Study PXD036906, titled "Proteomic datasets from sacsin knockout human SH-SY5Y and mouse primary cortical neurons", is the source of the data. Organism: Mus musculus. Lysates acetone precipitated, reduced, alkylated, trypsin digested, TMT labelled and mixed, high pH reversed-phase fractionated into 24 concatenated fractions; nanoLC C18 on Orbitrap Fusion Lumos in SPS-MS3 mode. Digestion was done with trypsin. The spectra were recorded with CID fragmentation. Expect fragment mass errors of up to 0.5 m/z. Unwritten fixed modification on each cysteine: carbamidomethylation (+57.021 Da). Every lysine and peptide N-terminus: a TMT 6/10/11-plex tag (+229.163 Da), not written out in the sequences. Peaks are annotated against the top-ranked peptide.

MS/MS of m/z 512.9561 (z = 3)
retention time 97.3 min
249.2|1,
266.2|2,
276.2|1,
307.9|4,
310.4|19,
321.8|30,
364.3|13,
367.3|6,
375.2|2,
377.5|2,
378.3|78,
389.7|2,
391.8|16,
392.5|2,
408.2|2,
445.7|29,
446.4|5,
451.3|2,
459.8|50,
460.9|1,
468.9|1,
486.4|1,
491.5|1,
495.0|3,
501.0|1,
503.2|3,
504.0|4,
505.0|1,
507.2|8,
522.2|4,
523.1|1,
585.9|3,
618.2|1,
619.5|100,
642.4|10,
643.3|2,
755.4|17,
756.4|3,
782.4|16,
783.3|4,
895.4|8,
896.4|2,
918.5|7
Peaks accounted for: y_5++ = 310.4 | b_3++ = 321.8 | b_1+ = 367.3 | y_3+ = 375.2 | b_4++ = 378.3 | y_6++ = 391.8 | b_5++ = 459.8 | parent-H2O+++ = 507.2 | y_4+ = 522.2 | y_4+ 13C = 523.1 | y_9++ = 585.9 | y_5+ = 619.5 | b_3+ = 642.4 | b_3+ 13C = 643.3 | b_4+ = 755.4 | b_4+ 13C = 756.4 | y_6+ = 782.4 | y_6+ 13C = 783.3 | y_7+ = 895.4 | y_7+ 13C = 896.4 | b_5+ = 918.5
Best match: HFQIYPFSLR
P(correct): 0.99
Modified residues: only the fixed ones
Formula: C72[13C]4H110N17[15N]O16
Error: +0.8 ppm
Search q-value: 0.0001
Taxon: Mus musculus
Neutral mass: 1535.846 Da
Residues whose order the peaks leave open: F2-Q3, S8-R10